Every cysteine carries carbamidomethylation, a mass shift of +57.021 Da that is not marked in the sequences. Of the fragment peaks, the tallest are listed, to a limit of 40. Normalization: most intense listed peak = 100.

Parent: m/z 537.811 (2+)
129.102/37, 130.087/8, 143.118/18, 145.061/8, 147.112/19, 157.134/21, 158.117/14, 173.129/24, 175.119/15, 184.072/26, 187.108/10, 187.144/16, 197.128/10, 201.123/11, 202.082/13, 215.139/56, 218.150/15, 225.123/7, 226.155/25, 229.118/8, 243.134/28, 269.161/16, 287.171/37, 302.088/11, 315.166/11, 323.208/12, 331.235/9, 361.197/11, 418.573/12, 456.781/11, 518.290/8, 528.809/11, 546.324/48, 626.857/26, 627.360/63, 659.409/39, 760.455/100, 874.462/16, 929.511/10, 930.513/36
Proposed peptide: GSGLTLSQLAK
ID confidence: very strong
Other contenders: none in contention
PTMs: none
Chemical formula: C46H83N13O16
Monoisotopic mass: 1073.6081 Da
Intensity explained: 46%
Backbone bonds with an ion: 8 of 10
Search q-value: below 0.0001
Protein: Transcriptional regulator (BSQ49_00960, A0A3S6QM74)
Position in protein: 12-22
Protein's organism: Liquorilactobacillus hordei
Measured neutral mass: 1073.607 Da
Order not fixed by the main ion series: G1-S2, S7-Q8
Matched peaks:
760.455: y7+
546.324: y5+
659.409: y6+
129.102: y1-H2O+
287.171: a4+
184.072: b3-H2O+
147.112: y1+
218.150: y2+
202.082: b3+
528.809: precursor-H2O++
201.123: y2-NH3+
315.166: b4+
456.781: y9-H2O++
331.235: y3+
130.087: y1-NH3+
145.061: b2+

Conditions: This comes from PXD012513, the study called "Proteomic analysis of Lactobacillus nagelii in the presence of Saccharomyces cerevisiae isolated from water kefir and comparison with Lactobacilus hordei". Sample conditions: organism: Liquorilactobacillus hordei; strain: TMW 1.1822; material: whole culture cells; treatment: none (single culture); time: 10 hour; medium: water kefir medium. Enzyme used for proteolysis: trypsin. MS2 spectra: HCD, acquired on Q Exactive HF.